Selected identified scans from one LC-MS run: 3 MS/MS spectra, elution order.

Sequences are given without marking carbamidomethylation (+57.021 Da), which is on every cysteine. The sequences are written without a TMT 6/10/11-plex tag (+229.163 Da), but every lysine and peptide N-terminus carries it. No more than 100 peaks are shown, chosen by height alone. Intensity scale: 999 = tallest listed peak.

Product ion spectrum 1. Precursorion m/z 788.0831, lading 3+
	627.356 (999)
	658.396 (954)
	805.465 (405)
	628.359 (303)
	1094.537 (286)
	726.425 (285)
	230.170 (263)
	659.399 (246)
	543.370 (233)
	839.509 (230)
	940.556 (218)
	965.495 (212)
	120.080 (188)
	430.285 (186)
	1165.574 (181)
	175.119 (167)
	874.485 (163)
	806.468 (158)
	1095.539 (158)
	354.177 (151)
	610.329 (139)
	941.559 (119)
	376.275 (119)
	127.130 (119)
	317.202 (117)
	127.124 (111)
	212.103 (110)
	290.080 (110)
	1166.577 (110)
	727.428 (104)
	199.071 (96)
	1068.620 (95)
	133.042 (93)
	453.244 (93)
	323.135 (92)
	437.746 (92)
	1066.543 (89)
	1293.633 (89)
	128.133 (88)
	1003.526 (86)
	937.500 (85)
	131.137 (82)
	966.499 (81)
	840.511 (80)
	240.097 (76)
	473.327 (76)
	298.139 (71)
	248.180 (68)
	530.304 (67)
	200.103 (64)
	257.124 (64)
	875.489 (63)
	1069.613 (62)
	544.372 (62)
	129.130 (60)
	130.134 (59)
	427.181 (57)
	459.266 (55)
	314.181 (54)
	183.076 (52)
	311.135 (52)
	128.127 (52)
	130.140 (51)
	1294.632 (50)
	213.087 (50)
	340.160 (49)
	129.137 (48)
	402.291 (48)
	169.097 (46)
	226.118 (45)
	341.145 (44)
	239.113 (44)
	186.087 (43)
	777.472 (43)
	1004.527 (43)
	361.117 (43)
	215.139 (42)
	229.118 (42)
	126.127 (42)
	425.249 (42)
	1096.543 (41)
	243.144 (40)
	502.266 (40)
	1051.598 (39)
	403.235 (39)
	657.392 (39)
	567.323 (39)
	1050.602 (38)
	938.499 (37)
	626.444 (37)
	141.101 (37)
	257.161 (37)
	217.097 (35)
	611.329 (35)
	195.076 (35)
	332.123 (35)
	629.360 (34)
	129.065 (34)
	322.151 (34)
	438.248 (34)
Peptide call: SLLDFCEAQQTLVPAGQVR isolated at M+1
Reliability: very strong, 99%
Also possible: none
Intensity explained: 82%; From protein: 3'-5' exoribonuclease HELZ2 (HELZ2, Q9BYK8)
Identified fragments:
y1 175.119
y4 459.266
y5 530.304
y6 627.356
y6++ 314.181
y7 726.425
y8 839.509
y9 940.556
y10 1068.620
b1 317.202
b2 430.285
b3 543.370
b4 658.396
b5 805.465
b6 965.495
b7 1094.537
b8 1165.574
b9 1293.633
y2-NH3 257.161
y6-NH3 610.329
y10-H2O 1050.602
y10-NH3 1051.598
a2 402.291
a5 777.472
a6 937.500
a7 1066.543
int AG 129.065
int PA-CO 141.101
int PA 169.097
int GQ 186.087
int AQ 200.103
int TL 215.139
int PAG 226.118
int LD 229.118
int QQ 257.124
int CE 290.080
int PAGQ 354.177
int CEA 361.117
int PAGQV 453.244
imm(F) 120.080
imm(C(cam)) 133.042
cleaved tag 230.170
reporter 126.127
reporter 127.124
reporter 127.130
reporter 128.127
reporter 128.133
reporter 129.130
reporter 129.137
reporter 130.134
reporter 130.140
reporter 131.137
b3 iso1 544.372
y6-NH3 iso1 611.329
y6 iso1 628.359
y6 iso2 629.360
b4 iso1 659.399
y7 iso1 727.428
b5 iso1 806.468
y8 iso1 840.511
a6 iso1 938.499
y9 iso1 941.559
b6 iso1 966.499
b7 iso1 1095.539
b7 iso2 1096.543
b8 iso1 1166.577
b9 iso1 1294.632

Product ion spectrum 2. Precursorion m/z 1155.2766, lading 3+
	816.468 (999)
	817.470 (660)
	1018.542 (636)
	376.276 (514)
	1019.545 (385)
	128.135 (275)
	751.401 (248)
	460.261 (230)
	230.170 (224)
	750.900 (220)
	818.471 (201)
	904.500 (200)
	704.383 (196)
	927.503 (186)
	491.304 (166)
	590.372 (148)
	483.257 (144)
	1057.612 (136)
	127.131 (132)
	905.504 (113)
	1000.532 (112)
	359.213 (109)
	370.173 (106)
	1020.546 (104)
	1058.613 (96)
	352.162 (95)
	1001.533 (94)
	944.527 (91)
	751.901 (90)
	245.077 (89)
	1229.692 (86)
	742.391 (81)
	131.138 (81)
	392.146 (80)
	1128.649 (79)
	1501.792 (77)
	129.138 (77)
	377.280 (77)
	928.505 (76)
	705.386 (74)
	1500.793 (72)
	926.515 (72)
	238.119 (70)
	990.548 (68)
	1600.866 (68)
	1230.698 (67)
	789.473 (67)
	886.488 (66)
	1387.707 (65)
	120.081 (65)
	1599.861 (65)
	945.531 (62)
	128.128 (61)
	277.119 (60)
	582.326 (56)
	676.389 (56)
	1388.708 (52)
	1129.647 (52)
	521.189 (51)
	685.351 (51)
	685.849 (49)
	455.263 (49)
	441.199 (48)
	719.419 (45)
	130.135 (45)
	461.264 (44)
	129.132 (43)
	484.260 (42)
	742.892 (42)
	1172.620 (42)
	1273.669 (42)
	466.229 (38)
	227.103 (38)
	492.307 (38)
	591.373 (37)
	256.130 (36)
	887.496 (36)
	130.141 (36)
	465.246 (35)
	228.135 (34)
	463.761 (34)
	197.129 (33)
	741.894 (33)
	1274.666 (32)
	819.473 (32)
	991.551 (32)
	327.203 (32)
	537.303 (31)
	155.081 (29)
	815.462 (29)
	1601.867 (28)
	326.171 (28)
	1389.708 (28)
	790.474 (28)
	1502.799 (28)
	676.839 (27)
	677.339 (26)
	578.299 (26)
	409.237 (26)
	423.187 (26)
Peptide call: ETPFLSNPGTNLVFEDEITALQPEVDK isolated at M+2
Reliability: very strong, 99%
Also possible: none
Intensity explained: 87%; From protein: 5'-nucleotidase (NT5E, P21589)
Identified fragments:
y1 376.276
y2 491.304
y3 590.372
y4 719.419
y5 816.468
y6 944.527
y7 1057.612
y8 1128.649
y9 1229.692
y25++ 1501.792
b1 359.213
b2 460.261
b4 704.383
b6 904.500
b7 1018.542
b9 1172.620
b10 1273.669
b11 1387.707
b12 1500.793
b13 1599.861
y6-H2O 926.515
y6-NH3 927.503
y6-H2O++ 463.761
b6-H2O 886.488
b7-H2O 1000.532
a4 676.389
a7 990.548
int PG 155.081
int PE 227.103
int NL 228.135
int PGT-H2O 238.119
int ED 245.077
int PGT 256.130
int FE 277.119
int PEV 326.171
int NLV 327.203
int NPGT 370.173
int FED 392.146
int PEVD 441.199
int PGTNL 483.257
int FEDE 521.189
int PGTNLV 582.326
imm(F) 120.081
cleaved tag 230.170
reporter 127.131
reporter 128.128
reporter 128.135
reporter 129.132
reporter 129.138
reporter 130.135
reporter 130.141
reporter 131.138
y1 iso1 377.280
b2 iso1 461.264
int PGTNL iso1 484.260
y2 iso1 492.307
y3 iso1 591.373
b4 iso1 705.386
y5 iso1 817.470
y5 iso2 818.471
y5 iso3 819.473
b6-H2O iso1 887.496
b6 iso1 905.504
y6-NH3 iso1 928.505
y6 iso1 945.531
a7 iso1 991.551
b7-H2O iso1 1001.533
b7 iso1 1019.545
b7 iso2 1020.546
y7 iso1 1058.613
y8 iso1 1129.647
y9 iso1 1230.698
b10 iso1 1274.666
b11 iso1 1388.708
b11 iso2 1389.708
b13 iso1 1600.866
b13 iso2 1601.867

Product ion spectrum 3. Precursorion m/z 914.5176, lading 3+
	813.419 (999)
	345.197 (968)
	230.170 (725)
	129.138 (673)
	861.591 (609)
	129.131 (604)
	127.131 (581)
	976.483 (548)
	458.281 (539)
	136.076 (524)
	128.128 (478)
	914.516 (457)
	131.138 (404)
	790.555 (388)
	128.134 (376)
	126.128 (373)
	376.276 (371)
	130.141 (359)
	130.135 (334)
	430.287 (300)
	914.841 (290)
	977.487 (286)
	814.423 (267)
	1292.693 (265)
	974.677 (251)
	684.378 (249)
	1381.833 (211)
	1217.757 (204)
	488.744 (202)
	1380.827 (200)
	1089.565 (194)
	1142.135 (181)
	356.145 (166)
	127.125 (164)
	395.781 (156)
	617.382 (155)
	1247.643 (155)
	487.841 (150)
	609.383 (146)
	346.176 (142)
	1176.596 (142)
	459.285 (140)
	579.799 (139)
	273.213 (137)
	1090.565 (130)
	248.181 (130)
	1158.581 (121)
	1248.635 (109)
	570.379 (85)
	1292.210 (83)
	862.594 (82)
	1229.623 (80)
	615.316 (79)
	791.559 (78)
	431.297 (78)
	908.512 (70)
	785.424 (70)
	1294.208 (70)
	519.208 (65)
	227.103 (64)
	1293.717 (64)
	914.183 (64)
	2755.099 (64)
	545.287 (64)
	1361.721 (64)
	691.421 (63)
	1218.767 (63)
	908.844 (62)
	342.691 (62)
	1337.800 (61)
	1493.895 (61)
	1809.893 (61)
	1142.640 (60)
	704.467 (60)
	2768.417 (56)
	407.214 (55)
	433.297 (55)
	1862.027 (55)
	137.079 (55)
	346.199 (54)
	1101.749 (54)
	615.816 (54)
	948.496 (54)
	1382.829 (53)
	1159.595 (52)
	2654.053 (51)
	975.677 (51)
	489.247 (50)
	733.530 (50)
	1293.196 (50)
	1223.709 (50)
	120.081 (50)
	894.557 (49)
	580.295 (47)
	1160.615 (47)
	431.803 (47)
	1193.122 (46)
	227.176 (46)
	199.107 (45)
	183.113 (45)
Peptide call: DLPEEYLSAIYNEIAGKK isolated at M+1
Reliability: very strong, 99%
Also possible: none
Intensity explained: 82%; From protein: Brefeldin A-inhibited guanine nucleotide-exchange protein 1 (ARFGEF1, Q9Y6D6)
Identified fragments:
y1 376.276
y2 733.530
y3 790.555
y3++ 395.781
y4 861.591
y4++ 431.297
y5 974.677
y5++ 487.841
y7 1217.757
y7++ 609.383
y8 1380.827
y9 1493.895
y16++ 1142.135
b1 345.197
b2 458.281
b4 684.378
b5 813.419
b6 976.483
b7 1089.565
b8 1176.596
b9 1247.643
b8-H2O 1158.581
b9-H2O 1229.623
a2 430.287
a5 785.424
prec-NH3+++ 908.512
prec+++ 914.183
int PE-CO 199.107
int PE 227.103
int PEE 356.145
int PEEY 519.208
imm(Y) 136.076
cleaved tag 230.170
reporter 126.128
reporter 127.125
reporter 127.131
reporter 128.128
reporter 128.134
reporter 129.131
reporter 129.138
reporter 130.135
reporter 130.141
reporter 131.138
imm(Y) iso1 137.079
b1 iso1 346.199
y4++ iso1 431.803
b2 iso1 459.285
y3 iso1 791.559
b5 iso1 814.423
y4 iso1 862.594
prec-NH3+++ iso1 908.844
prec+++ iso1 914.516
y5 iso1 975.677
b6 iso1 977.487
b7 iso1 1090.565
y16++ iso1 1142.640
y7 iso1 1218.767
y8 iso1 1381.833
y8 iso2 1382.829

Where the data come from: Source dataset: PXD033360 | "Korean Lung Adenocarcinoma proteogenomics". Taxonomy: Homo sapiens. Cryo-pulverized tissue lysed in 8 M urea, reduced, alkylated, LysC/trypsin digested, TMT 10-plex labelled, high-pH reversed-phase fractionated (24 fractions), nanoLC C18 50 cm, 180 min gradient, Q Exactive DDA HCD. The sample: material: lung tissue; clinical group: never-smoker lung adenocarcinoma without EGFR or ALK alteration; extract: tryptic peptides, high-pH reversed-phase fraction, global proteome; fraction: 5. The digestion used trypsin. Fragmentation by HCD; spectra measured on Q Exactive.